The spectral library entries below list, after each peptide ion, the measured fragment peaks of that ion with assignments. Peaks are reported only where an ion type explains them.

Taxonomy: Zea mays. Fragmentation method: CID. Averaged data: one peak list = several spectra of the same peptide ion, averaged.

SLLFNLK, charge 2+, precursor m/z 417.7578
201.12	7	b2
357.20	5	y3-NH3
374.23	15	y3
461.27	5	b4
503.29	3	y4-H2O
521.30	36	y4
617.36	12	y5-NH3
634.38	100	y5
747.46	5	y6
Confidence: confident

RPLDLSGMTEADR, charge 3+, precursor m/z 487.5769
361.18	22	y3
482.26	54	b4
591.26	98	y5
595.34	32	b5
654.39	10	a6
682.38	15	b6
704.29	7	y6-H2O
711.41	17	a7
721.39	8	b7-H2O
722.30	20	y6
739.40	100	b7
761.31	12	y7-H2O
762.30	5	y7-H2O 13C
779.32	36	y7
842.44	14	a8
848.34	10	y8-H2O
866.36	6	y8
870.44	20	b8
953.47	6	b9-H2O
Confidence: confident

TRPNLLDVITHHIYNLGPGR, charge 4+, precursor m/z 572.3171
329.18	17	y3
386.21	31	y4
469.24	24	b4
499.29	18	y5
582.33	95	b5
613.34	21	y6
624.32	19	y11-NH3 2+
677.38	16	b6-H2O
689.36	28	y12 2+
690.86	18	b12-NH3 2+
695.43	23	b6
738.90	15	y13 2+
776.38	75	y7
796.41	100	y14 2+
810.44	74	b7
852.95	27	y15 2+
889.47	42	y8
894.48	20	b15 2+
1026.54	21	y9
1264.63	20	y11
Confidence: confident

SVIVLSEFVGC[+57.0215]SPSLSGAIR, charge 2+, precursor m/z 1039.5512
300.19	52	b3
399.26	40	b4
416.25	32	y4
503.29	19	y5
512.33	14	b5
581.36	19	b6-H2O
599.37	15	b6
710.40	56	b7-H2O
711.39	32	b7-H2O 13C
712.41	8	b7-H2O 13C2
728.41	36	b7
800.46	75	y8
857.48	17	b8-H2O
875.48	57	b8
887.48	53	y9
956.54	11	b9-H2O
974.55	56	b9
1030.53	14	p-H2O 2+
1031.55	24	b10
1047.51	27	y10
1104.54	100	y11
1203.59	15	y12
Confidence: confident

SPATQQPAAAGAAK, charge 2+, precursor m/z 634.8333
256.12	9	b3
339.16	10	b4-H2O
346.20	3	y4
357.17	9	b4
398.19	3	int PATQ
417.24	5	y5
455.22	3	int TQQP
467.22	11	b5-H2O
468.20	4	b5-NH3
485.23	21	b5
488.28	6	y6
559.31	3	y7
582.31	3	y13-H2O 2+
582.80	7	y13-NH3 2+
591.30	16	y13 2+
595.28	7	b6-H2O
613.28	33	b6
625.82	18	p-H2O 2+
626.32	19	p-NH3 2+
656.36	100	y8
763.36	15	b8-H2O
767.39	15	y9-NH3
768.41	3	y9-NH3 13C
781.37	3	b8
784.42	34	y9
834.39	12	b9-H2O
835.39	4	b9-NH3
852.40	5	b9
895.45	6	y10-NH3
896.45	7	y10-NH3 13C
912.48	27	y10
1013.53	22	y11
1084.55	15	y12
Confidence: confident

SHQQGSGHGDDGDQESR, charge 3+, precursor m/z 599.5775
225.09	12	b2
410.17	23	b8 2+
481.21	18	b4
519.24	35	y4
558.22	17	y10 2+
570.56	17	y16 3+
593.56	39	p-H2O 3+
593.89	48	p-NH3 3+
625.26	12	b6
630.24	28	y12 2+
634.28	7	y5
639.73	32	b13 2+
658.75	30	y13 2+
664.27	16	b7-H2O
682.29	25	b7
691.29	33	y6
703.77	9	b14 2+
713.76	24	y14-H2O 2+
714.26	34	y14-NH3 2+
722.78	45	y14 2+
768.28	30	b15 2+
777.81	24	y15-H2O 2+
778.30	56	y15-NH3 2+
786.81	100	y15 2+
806.31	20	y7
921.34	21	y8
978.36	63	y9
Confidence: confident